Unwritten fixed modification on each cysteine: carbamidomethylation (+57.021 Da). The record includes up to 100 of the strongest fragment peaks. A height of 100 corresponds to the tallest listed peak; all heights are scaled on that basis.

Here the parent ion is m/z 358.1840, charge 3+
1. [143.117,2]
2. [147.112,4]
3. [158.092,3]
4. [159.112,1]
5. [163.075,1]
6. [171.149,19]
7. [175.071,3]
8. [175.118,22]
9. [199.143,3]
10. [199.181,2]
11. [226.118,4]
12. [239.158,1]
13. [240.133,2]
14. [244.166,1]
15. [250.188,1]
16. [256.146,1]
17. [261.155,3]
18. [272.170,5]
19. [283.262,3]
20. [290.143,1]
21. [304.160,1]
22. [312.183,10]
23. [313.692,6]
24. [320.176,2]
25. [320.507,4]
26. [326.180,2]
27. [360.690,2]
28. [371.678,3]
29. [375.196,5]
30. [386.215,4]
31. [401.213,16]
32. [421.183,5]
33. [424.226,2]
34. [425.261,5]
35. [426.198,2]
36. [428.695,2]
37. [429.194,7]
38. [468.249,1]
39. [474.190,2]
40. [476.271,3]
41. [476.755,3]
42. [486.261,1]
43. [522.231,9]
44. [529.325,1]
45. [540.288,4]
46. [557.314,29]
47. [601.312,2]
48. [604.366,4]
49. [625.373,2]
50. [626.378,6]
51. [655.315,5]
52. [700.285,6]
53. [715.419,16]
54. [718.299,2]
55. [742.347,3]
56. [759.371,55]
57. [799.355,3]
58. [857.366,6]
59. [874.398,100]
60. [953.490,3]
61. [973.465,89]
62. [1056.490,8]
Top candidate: VVDSDRPER
Reliability: 0.99
Chemical formula: C43H73N15O17
Error: -0.7 ppm
Cleavages seen: 7 of 8
From protein: Cadherin-13 (CDH13, P55290)
Assigned peaks: {"y1-NH3": 158.092, "a2": 171.149, "y1": 175.118, "b2": 199.143, "y2": 304.160, "y6-NH3^2": 371.678, "y3": 401.213, "y7-H2O^2": 428.695, "y7-NH3^2": 429.194, "int. DSDR": 474.190, "y4-NH3": 540.288, "y4": 557.314, "y6-NH3": 742.347, "y6": 759.371, "y7-NH3": 857.366, "y7": 874.398, "y8": 973.465}

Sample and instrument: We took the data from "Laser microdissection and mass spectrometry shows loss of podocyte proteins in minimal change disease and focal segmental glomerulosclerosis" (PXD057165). Derived from Homo sapiens. Experimental condition: material: kidney glomeruli (laser-microdissected, FFPE biopsy); clinical group: control (time zero kidney transplant). Protease for the digest: trypsin. Recorded on Q Exactive.